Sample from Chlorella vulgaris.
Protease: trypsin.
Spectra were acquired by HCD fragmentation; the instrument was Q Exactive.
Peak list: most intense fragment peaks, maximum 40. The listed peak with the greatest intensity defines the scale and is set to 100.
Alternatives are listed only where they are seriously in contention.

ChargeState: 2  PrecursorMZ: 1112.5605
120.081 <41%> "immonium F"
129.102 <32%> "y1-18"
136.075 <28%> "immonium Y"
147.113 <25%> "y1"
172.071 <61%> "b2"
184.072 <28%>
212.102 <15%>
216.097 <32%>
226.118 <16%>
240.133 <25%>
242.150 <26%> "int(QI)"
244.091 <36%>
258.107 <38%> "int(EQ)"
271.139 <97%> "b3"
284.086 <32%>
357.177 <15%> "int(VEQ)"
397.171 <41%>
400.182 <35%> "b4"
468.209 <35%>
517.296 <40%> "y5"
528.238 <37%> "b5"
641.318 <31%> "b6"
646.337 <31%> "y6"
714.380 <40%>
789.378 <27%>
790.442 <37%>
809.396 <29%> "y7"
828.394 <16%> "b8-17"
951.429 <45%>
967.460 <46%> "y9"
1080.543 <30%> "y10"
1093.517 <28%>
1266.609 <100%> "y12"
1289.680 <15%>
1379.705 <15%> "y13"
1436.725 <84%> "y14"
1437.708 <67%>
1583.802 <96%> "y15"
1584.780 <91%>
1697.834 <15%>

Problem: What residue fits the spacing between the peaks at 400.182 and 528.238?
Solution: The gap equals 128.056 and corresponds to glutamine (Q), which has a residue mass of 128.059.

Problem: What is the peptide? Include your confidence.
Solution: NGVEQIFGLGELSAYEAEGLK, confident